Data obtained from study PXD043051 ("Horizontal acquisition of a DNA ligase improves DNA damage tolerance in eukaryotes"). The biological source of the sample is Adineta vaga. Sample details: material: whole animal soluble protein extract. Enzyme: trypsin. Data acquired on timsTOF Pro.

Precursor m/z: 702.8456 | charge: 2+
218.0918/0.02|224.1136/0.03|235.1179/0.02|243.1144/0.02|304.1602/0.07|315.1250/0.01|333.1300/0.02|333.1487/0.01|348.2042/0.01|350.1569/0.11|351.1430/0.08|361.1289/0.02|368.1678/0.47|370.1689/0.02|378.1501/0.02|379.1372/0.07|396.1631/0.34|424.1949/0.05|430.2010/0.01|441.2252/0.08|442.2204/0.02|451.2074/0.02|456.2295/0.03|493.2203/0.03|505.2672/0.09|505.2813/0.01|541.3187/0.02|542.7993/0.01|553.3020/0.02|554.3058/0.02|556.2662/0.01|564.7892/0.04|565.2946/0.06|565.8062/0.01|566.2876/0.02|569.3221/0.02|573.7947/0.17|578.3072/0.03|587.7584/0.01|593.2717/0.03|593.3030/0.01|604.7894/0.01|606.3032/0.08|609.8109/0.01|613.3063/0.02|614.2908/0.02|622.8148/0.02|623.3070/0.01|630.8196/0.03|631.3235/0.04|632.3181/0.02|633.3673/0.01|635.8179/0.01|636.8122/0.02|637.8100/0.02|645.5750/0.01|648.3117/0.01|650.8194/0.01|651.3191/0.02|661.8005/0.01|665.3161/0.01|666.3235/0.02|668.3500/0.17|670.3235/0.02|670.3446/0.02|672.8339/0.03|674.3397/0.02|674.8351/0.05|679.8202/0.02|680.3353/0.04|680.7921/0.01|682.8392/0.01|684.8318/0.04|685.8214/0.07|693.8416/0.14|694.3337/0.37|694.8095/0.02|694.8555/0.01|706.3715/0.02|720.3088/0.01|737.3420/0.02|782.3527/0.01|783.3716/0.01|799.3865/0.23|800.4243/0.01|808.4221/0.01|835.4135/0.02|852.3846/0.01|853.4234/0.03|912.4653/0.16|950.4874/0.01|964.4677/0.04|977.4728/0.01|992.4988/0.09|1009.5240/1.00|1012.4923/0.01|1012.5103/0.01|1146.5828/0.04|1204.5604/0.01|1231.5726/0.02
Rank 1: GSNHPIMNIHER (65%); or GSNHPIMNLHER (35%)
The sequence fits with Ile and with Leu.
Interpreted peaks, taking the likeliest candidate: y8 (1009.5240) | a4 (368.1678) | parent-NH3²⁺ (694.3337) | b4 (396.1631) | y6 (799.3865) | y5 (668.3500) | y9²⁺ (573.7947) | y7 (912.4653) | parent-H2O²⁺ (693.8416) | y8-NH3 (992.4988) | y8²⁺ (505.2672) | b6 (606.3032) | y3 (441.2252) | y2 (304.1602) | b4-NH3 (379.1372) | y3-NH3 (424.1949) | y9-H2O²⁺ (564.7892) | b9 (964.4677) | y9 (1146.5828) | y10²⁺ M+1 (631.3235) | y10²⁺ (630.8196) | int PIMN (456.2295) | a6 (578.3072) | b5 (493.2203) | y5-NH3 (651.3191) | b7 (737.3420) | int PIMNIH (706.3715) | int HP (235.1179) | y4 (554.3058) | b4-H2O (378.1501) | y11²⁺ (674.3397) | int HPI (348.2042) | y6-NH3 (782.3527) | b7-NH3 (720.3088) | y11-H2O²⁺ (665.3161)